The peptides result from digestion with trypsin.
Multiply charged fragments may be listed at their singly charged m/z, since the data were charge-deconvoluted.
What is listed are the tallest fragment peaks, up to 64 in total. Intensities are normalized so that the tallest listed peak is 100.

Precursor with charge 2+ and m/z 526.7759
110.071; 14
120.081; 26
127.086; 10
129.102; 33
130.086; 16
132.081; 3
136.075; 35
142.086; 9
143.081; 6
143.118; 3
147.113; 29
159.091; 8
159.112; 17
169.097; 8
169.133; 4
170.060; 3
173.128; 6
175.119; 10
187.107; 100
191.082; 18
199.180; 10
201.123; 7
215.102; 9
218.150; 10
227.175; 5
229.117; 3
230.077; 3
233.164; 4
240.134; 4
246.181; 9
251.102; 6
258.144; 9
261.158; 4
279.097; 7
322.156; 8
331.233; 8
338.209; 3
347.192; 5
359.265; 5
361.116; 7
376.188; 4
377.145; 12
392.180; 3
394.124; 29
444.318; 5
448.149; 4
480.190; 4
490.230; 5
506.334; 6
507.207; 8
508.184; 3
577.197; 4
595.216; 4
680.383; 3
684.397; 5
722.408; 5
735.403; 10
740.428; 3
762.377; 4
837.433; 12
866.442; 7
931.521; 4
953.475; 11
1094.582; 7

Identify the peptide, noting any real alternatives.
VSMNDFIVK - confident

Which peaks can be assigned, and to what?
120.081 = Imm-F; 129.102 = y1-18; 130.086 = y1-17; 147.113 = y1; 159.112 = a2; 169.097 = b2-18; 187.107 = b2; 246.181 = y2; 359.265 = y3; 361.116 = int. MND; 376.188 = int. DFI; 377.145 = int. NDF; 448.149 = int. SMND; 490.230 = int. NDFI; 506.334 = y4; 508.184 = int. MNDF; 735.403 = y6; 866.442 = y7; 953.475 = y8

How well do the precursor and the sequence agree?
The expected m/z is 526.7759, making the error 0.0 ppm.